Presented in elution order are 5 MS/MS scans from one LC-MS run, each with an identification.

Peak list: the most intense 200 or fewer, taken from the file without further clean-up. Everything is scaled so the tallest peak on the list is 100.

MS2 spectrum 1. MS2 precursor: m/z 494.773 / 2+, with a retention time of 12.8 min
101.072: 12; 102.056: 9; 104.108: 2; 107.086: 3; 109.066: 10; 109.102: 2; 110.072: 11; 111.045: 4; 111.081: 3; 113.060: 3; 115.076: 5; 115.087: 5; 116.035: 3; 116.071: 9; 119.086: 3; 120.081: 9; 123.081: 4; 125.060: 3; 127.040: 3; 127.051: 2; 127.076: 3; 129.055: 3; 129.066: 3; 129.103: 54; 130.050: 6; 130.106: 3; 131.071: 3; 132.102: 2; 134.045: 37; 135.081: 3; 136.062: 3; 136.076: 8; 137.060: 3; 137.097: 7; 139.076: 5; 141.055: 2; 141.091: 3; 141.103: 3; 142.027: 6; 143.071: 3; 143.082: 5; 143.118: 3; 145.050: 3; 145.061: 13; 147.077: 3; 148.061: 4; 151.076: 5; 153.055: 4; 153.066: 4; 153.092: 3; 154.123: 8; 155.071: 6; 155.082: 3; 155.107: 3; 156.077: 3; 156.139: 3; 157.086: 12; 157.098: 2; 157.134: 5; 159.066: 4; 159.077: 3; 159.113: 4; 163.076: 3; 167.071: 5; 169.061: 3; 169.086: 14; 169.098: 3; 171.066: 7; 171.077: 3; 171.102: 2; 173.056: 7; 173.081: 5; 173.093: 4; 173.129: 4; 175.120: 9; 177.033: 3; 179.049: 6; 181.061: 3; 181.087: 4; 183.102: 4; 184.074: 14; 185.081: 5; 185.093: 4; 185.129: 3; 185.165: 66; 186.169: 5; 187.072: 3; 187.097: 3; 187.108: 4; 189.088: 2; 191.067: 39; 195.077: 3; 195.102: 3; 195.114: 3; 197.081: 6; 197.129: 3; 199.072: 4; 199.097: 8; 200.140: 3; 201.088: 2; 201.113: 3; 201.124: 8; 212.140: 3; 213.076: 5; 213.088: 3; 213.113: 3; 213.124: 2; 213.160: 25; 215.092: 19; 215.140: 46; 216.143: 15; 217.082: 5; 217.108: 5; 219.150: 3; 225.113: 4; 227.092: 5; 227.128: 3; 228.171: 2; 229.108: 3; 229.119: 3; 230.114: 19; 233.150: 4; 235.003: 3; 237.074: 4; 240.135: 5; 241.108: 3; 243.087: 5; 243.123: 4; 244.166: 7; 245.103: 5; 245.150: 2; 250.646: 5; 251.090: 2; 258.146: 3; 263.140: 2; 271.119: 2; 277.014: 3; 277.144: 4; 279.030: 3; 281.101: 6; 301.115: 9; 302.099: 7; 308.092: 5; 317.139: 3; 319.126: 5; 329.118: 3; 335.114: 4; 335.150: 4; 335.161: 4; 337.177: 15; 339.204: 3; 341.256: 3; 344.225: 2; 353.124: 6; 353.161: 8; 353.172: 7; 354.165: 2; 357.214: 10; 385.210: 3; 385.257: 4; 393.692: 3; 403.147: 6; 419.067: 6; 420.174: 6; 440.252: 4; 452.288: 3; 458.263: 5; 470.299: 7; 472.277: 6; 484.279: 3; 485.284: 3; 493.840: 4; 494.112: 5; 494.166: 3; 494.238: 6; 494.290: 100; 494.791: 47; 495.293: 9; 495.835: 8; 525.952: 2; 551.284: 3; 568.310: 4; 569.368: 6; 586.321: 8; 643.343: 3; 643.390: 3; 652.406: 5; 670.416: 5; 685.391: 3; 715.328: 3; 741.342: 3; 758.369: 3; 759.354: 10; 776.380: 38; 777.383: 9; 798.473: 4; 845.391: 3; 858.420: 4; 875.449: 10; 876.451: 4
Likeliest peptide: IVKEVTQGD - very strong
PTMs: none; Theoretical neutral mass: 987.5237 Da; Explained intensity: 26%
What each peak is: 134.05 = y(1); 191.07 = y(2); 319.13 = y(3); 420.17 = y(4); 776.38 = y(7); 875.45 = y(8); 213.16 = b(2); 341.26 = b(3); 470.30 = b(4); 569.37 = b(5); 670.42 = b(6); 798.47 = b(7); 116.04 = y(1)-18; 173.06 = y(2)-18; 301.12 = y(3)-18; 302.10 = y(3)-17; 403.15 = y(4)-17; 758.37 = y(7)-18; 759.35 = y(7)-17; 858.42 = y(8)-17; 452.29 = b(4)-18; 652.41 = b(6)-18; 185.17 = a(2); 339.20 = internal VKE-18; 357.21 = internal VKE; 458.26 = internal KEVT; 101.07 = Imm-Q; 102.06 = Imm-E; 186.17 = a(2) isotope; 777.38 = y(7) isotope; 876.45 = y(8) isotope

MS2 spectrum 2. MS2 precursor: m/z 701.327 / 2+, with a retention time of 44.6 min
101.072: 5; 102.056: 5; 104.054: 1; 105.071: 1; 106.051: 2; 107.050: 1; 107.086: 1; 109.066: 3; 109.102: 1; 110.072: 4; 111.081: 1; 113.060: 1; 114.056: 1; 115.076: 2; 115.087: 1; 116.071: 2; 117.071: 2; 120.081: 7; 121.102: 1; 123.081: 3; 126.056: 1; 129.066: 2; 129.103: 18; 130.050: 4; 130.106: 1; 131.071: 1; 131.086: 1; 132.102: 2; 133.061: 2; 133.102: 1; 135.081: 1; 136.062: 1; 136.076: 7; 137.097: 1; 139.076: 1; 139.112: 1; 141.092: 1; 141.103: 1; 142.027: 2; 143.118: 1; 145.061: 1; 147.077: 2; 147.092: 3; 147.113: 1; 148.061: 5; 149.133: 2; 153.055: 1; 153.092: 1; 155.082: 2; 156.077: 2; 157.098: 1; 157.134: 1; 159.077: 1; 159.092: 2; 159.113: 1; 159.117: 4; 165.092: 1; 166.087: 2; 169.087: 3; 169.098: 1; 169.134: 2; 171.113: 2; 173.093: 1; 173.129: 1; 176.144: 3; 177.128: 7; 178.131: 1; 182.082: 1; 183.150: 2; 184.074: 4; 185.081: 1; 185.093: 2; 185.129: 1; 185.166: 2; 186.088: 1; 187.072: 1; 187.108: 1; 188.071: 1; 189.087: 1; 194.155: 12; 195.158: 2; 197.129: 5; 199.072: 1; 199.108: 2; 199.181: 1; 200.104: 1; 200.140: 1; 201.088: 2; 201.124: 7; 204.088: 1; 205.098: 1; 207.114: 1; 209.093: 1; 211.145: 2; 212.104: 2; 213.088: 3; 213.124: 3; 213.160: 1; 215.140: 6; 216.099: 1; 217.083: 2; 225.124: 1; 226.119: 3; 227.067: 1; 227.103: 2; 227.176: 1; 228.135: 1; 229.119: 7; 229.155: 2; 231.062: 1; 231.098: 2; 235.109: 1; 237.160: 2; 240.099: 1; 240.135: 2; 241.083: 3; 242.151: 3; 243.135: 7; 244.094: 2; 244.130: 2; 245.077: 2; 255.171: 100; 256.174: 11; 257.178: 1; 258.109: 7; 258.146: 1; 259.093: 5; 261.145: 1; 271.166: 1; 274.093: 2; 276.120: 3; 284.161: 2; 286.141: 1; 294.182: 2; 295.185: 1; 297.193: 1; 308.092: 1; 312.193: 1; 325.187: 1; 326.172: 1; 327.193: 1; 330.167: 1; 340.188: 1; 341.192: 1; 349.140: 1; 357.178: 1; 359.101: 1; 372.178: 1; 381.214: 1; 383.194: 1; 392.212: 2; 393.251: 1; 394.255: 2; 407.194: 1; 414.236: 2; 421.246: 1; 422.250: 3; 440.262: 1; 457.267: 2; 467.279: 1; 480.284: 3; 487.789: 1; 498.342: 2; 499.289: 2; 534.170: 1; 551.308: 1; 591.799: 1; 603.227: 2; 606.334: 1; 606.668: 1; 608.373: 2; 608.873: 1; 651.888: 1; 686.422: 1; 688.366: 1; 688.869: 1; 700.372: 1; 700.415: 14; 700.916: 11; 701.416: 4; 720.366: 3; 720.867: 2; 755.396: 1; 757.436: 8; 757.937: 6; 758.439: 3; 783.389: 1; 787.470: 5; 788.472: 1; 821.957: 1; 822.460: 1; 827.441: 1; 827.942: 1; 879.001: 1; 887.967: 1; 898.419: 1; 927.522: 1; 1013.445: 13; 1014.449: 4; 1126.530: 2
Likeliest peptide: VPSPVSSEDDLQE - strong
PTMs: none; Theoretical neutral mass: 1400.6307 Da; Explained intensity: 13%
What each peak is: 148.06 = y(1); 276.12 = y(2); 197.13 = b(2); 284.16 = b(3); 381.21 = b(4); 480.28 = b(5); 783.39 = b(8); 898.42 = b(9); 1013.45 = b(10); 1126.53 = b(11); 130.05 = y(1)-18; 258.11 = y(2)-18; 259.09 = y(2)-17; 372.18 = y(3)-17; 169.13 = a(2); 755.40 = a(8); 101.07 = Imm-Q; 102.06 = Imm-E; 1014.45 = b(10) isotope

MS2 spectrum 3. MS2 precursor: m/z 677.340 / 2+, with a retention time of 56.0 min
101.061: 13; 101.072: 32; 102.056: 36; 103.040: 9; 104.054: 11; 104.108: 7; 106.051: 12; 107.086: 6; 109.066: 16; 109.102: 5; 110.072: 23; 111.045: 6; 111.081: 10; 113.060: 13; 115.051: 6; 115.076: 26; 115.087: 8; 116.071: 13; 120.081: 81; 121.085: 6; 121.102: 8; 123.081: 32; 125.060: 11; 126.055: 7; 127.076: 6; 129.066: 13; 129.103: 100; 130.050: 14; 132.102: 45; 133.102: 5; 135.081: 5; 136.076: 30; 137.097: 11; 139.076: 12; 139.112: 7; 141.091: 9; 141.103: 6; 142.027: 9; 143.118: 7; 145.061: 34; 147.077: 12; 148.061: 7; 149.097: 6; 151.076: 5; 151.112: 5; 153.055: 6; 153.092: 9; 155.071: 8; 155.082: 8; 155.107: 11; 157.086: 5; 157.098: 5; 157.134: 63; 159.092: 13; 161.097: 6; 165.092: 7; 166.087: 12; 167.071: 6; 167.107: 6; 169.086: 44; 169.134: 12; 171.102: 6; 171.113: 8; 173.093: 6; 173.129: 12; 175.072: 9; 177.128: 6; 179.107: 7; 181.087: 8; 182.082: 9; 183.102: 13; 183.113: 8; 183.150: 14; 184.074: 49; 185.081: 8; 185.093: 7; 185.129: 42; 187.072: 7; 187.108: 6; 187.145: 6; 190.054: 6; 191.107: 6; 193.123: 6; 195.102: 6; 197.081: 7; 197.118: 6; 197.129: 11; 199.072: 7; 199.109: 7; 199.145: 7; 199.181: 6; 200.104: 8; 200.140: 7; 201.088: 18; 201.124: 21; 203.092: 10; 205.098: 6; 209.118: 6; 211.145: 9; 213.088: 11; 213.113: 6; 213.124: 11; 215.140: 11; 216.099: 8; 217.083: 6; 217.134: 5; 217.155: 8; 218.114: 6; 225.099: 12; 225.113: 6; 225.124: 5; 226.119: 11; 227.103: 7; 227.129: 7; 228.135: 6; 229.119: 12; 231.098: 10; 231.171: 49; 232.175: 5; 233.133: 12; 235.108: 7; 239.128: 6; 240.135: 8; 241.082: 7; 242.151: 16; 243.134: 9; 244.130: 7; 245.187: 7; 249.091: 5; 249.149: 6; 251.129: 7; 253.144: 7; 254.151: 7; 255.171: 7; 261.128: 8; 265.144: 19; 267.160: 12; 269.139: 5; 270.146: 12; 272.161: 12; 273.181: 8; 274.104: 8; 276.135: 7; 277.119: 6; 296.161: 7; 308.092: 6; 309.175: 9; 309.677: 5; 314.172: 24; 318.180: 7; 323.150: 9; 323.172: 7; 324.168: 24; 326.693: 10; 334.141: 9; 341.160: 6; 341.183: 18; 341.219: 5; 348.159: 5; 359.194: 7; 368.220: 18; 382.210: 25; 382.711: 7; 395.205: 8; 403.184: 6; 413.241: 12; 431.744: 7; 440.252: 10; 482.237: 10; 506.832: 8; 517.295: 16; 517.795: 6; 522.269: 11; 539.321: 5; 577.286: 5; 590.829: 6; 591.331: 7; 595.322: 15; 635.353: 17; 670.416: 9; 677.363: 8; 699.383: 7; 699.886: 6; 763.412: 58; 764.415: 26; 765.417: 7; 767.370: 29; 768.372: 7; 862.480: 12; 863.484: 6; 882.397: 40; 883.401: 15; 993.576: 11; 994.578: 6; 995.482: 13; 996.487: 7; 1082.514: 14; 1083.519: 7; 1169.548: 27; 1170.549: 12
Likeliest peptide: ALSSLDGDLSGRY - very strong
PTMs: none; Theoretical neutral mass: 1352.6572 Da; Explained intensity: 16%
What each peak is: 182.08 = y(1); 395.21 = y(3); 482.24 = y(4); 595.32 = y(5); 767.37 = y(7); 882.40 = y(8); 995.48 = y(9); 1082.51 = y(10); 1169.55 = y(11); 185.13 = b(2); 272.16 = b(3); 359.19 = b(4); 254.15 = b(3)-18; 341.18 = b(4)-18; 157.13 = a(2); 136.08 = Imm-Y; 768.37 = y(7) isotope; 883.40 = y(8) isotope; 996.49 = y(9) isotope; 1083.52 = y(10) isotope; 1170.55 = y(11) isotope

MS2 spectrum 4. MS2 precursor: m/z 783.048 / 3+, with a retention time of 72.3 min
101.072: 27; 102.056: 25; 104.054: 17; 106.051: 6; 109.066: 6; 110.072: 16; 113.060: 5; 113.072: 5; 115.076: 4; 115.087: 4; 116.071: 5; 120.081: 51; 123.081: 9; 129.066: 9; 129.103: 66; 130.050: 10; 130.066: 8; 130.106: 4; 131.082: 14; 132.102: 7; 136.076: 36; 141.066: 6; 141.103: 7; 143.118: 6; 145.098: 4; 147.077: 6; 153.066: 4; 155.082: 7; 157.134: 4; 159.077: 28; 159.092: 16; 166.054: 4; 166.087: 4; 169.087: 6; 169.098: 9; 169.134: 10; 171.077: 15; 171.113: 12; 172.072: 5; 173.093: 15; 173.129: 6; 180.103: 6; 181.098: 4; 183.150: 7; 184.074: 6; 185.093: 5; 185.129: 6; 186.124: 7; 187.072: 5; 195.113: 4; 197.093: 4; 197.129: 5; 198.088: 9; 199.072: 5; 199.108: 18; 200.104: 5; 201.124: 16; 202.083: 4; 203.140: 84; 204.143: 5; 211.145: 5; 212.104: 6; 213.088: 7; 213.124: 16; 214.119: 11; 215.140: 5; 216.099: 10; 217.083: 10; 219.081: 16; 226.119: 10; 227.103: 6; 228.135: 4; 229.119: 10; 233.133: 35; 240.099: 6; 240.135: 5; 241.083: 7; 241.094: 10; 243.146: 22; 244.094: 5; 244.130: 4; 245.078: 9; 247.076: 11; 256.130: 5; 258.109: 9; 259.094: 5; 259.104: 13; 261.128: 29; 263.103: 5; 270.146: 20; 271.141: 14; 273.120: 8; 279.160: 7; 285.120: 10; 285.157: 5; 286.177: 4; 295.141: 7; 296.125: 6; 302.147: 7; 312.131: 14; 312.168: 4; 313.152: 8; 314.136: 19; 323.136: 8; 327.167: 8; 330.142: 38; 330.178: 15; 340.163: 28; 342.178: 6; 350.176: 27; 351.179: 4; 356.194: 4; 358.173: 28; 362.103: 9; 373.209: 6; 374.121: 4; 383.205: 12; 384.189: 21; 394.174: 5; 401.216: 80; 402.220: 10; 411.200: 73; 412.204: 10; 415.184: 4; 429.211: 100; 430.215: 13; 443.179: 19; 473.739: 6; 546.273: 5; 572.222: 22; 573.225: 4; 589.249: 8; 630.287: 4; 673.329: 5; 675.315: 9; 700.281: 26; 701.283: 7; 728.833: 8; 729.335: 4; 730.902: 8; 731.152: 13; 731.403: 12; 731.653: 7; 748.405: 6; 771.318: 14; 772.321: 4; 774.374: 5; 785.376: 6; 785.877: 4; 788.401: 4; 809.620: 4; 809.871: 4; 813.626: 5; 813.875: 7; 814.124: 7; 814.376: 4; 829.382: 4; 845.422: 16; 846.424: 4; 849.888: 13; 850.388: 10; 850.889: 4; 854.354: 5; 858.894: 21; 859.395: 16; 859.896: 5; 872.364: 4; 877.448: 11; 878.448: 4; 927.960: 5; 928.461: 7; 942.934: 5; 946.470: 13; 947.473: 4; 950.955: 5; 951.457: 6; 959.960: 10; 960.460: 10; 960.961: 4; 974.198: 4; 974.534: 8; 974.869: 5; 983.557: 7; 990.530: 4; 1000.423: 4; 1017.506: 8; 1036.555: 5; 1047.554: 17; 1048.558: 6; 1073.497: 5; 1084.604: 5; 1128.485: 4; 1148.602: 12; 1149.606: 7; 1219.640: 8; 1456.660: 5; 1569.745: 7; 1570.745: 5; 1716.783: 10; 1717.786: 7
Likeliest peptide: ASGGGVPTDEEQATGLEREIM(ox)IA - very strong
PTMs: oxidation on M21; Theoretical neutral mass: 2346.1009 Da; Explained intensity: 43%
What each peak is: 203.14 = y(2); 350.18 = y(3); 748.41 = y(6); 877.45 = y(7); 990.53 = y(8); 1047.55 = y(9); 1148.60 = y(10); 1219.64 = y(11); 959.96 = y(17)^2+; 159.08 = b(2); 216.10 = b(3); 273.12 = b(4); 330.14 = b(5); 429.21 = b(6); 1000.42 = b(11); 1128.49 = b(12); 942.93 = b(19)^2+; 185.13 = y(2)-18; 286.18 = y(3)-64; 983.56 = y(9)-64; 1084.60 = y(10)-64; 927.96 = y(17)-64^2+; 950.96 = y(17)-18^2+; 141.07 = b(2)-18; 198.09 = b(3)-18; 312.13 = b(5)-18; 411.20 = b(6)-18; 131.08 = a(2); 302.15 = a(5); 401.22 = a(6); 172.07 = internal GGG; 184.07 = internal SGG-18; 202.08 = internal SGG; 214.12 = internal GGV; 259.10 = internal SGGG; 271.14 = internal GGGV; 296.13 = internal PTD-18; 314.14 = internal PTD; 358.17 = internal QATG; 374.12 = internal DEE; 443.18 = internal PTDE; 546.27 = internal REIM(ox); 572.22 = internal PTDEE; 700.28 = internal PTDEEQ; 101.07 = Imm-Q; 102.06 = Imm-E; 104.05 = Imm-M; 204.14 = y(2) isotope; 351.18 = y(3) isotope; 402.22 = a(6) isotope; 412.20 = b(6)-18 isotope; 430.22 = b(6) isotope; 573.23 = internal PTDEE isotope; 701.28 = internal PTDEEQ isotope; 878.45 = y(7) isotope; 928.46 = y(17)-64^2+ isotope; 951.46 = y(17)-18^2+ isotope; 960.46 = y(17)^2+ isotope; 960.96 = y(17)^2+ 2nd isotope; 1048.56 = y(9) isotope; 1149.61 = y(10) isotope

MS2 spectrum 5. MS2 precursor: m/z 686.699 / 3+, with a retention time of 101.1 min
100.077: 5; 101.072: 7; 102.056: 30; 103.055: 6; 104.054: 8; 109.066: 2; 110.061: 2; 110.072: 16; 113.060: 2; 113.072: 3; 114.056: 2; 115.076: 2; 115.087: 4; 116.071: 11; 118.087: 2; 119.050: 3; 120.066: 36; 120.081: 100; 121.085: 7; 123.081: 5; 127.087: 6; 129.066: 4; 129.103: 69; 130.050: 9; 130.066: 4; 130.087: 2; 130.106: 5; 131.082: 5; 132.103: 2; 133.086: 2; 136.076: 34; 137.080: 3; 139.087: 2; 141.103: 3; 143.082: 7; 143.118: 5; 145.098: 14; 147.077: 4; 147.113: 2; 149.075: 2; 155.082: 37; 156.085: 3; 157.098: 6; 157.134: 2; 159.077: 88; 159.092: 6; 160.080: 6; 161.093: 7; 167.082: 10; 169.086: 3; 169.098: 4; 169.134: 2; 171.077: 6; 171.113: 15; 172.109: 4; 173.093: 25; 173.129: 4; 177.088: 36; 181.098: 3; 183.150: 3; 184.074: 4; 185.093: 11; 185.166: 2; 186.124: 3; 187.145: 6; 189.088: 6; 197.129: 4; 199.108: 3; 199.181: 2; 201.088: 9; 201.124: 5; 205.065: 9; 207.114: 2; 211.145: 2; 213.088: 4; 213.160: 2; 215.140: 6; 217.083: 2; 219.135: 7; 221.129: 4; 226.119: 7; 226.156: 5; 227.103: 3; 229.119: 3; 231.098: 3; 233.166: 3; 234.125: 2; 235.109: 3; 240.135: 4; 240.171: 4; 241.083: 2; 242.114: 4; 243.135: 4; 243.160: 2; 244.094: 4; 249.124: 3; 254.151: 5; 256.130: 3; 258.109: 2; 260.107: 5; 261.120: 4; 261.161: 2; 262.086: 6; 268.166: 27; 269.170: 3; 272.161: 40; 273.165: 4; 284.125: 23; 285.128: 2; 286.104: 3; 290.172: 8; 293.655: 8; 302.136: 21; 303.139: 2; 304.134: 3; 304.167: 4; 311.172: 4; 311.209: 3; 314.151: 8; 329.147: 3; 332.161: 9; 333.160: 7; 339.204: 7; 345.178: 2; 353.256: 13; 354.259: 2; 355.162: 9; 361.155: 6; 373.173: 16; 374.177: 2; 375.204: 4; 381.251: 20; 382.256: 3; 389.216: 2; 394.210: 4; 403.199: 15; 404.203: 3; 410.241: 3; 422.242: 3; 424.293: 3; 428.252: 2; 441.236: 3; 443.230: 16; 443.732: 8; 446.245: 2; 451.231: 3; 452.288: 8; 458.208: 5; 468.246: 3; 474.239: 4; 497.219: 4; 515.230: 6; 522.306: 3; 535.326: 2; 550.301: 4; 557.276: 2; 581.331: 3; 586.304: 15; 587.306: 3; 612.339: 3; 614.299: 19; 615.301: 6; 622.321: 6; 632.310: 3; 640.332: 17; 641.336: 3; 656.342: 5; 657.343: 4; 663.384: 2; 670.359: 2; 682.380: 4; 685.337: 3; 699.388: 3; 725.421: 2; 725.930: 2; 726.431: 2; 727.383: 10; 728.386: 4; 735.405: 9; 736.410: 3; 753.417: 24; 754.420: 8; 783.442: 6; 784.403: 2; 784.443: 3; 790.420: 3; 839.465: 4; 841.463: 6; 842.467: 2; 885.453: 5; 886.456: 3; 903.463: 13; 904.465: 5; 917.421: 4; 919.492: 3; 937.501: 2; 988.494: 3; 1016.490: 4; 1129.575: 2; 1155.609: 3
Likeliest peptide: ATEAPGLIPSFAPGVGM(ox)GVLGT - strong
PTMs: oxidation on M17; Theoretical neutral mass: 2057.0503 Da; Explained intensity: 63%
What each peak is: 120.07 = y(1); 177.09 = y(2); 290.17 = y(3); 903.46 = y(10); 173.09 = b(2); 302.14 = b(3); 373.17 = b(4); 640.33 = b(7); 753.42 = b(8); 937.50 = b(10); 1155.61 = b(12); 102.06 = y(1)-18; 159.08 = y(2)-18; 272.16 = y(3)-18; 428.25 = y(5)-18; 632.31 = y(7)-18; 839.47 = y(10)-64; 885.45 = y(10)-18; 155.08 = b(2)-18; 284.13 = b(3)-18; 355.16 = b(4)-18; 622.32 = b(7)-18; 735.41 = b(8)-18; 919.49 = b(10)-18; 145.10 = a(2); 345.18 = a(4); 612.34 = a(7); 725.42 = a(8); 129.10 = internal GV-28; 141.10 = internal AP-28; 143.12 = internal GL-28; 157.10 = internal GV; 167.08 = internal PS-18; 169.10 = internal AP; 171.11 = internal GL; 183.15 = internal IP-28; 185.09 = internal PS; 185.17 = internal VL-28; 201.09 = internal EA; 205.07 = internal GM(ox); 207.11 = internal SF-28; 211.15 = internal IP; 213.09 = internal TE-18; 213.16 = internal VL; 226.12 = internal APG; 231.10 = internal TE; 235.11 = internal SF; 254.15 = internal PGV; 262.09 = internal GM(ox)G; 268.17 = internal PGL; 304.13 = internal VGM(ox); 311.17 = internal PGVG; 314.15 = internal PSF-18; 332.16 = internal PSF; 339.20 = internal APGL; 361.16 = internal GVGM(ox); 381.25 = internal PGLI; 403.20 = internal PSFA; 458.21 = internal PGVGM(ox); 515.23 = internal PGVGM(ox)G; 557.28 = internal PSFAPG; 104.05 = Imm-M; 120.08 = Imm-F; 121.09 = Imm-F isotope; 156.09 = b(2)-18 isotope; 160.08 = y(2)-18 isotope; 269.17 = internal PGL isotope; 273.17 = y(3)-18 isotope; 285.13 = b(3)-18 isotope; 303.14 = b(3) isotope; 374.18 = b(4) isotope; 382.26 = internal PGLI isotope; 404.20 = internal PSFA isotope; 641.34 = b(7) isotope; 736.41 = b(8)-18 isotope; 754.42 = b(8) isotope; 886.46 = y(10)-18 isotope; 904.47 = y(10) isotope

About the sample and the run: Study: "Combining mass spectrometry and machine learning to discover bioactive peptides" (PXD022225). The sample was sourced from Mus musculus. Recorded for this sample: material: brain; strain: C57BL/KS; genotype: Lepr db/+; health: lean control; time: age 15 weeks. The peptides were measured without protease digestion. Tandem mass spectra were obtained by HCD.